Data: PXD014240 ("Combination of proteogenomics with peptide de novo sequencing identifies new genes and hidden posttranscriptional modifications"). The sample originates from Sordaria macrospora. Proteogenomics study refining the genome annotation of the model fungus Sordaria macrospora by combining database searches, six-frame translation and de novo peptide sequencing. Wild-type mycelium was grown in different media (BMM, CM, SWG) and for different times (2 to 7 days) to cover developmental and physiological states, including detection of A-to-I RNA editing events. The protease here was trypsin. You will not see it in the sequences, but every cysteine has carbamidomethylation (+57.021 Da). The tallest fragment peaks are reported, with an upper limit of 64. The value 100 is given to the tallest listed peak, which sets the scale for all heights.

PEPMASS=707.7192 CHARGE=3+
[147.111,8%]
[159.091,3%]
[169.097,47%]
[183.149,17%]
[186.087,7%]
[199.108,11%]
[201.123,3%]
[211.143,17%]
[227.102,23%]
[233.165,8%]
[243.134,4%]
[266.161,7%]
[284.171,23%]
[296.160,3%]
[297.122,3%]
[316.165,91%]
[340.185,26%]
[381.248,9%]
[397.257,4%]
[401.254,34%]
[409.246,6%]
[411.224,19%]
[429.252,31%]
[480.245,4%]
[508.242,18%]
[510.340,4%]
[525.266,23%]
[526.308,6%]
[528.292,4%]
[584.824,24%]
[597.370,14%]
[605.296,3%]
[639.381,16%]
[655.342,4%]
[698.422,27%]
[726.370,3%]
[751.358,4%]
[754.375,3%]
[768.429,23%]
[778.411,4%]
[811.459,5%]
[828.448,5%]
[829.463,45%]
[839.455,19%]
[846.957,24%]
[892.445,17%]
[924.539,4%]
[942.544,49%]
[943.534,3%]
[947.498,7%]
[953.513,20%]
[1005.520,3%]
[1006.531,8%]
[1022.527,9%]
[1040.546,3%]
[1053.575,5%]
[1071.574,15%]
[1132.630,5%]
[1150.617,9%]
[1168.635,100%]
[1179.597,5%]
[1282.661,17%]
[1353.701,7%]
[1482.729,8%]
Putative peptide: PAFIPLEANPELMTSLLHK
Conf.: 99%
Chemical formula: C98H157N23O27S
Theoretical neutral mass: 2120.1340 Da
Backbone bonds with an ion: 17 of 18
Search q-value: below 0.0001
Species: Sordaria macrospora
Precursor neutral mass: 2120.136 Da
Interpreted peaks: 147.111 [y1], 169.097 [b2], 183.149 [int IP-CO], 186.087 [int AN], 199.108 [int PE-CO], 201.123 [int SL], 211.143 [int IP], 227.102 [int PE], 243.134 [int LE], 266.161 [y2-H2O], 284.171 [y2], 316.165 [b3], 340.185 [int PLE], 397.257 [y3], 401.254 [a4], 411.224 [int PLEA], 429.252 [b4], 510.340 [y4], 525.266 [int PLEAN], 526.308 [b5], 584.824 [y10++], 597.370 [y5], 639.381 [b6], 698.422 [y6], 768.429 [b7], 811.459 [y7-H2O], 829.463 [y7], 839.455 [b8], 846.957 [y15++], 924.539 [y8-H2O], 942.544 [y8], 953.513 [b9], 1053.575 [y9-H2O], 1071.574 [y9], 1150.617 [y10-H2O], 1168.635 [y10], 1179.597 [b11], 1282.661 [y11], 1353.701 [y12]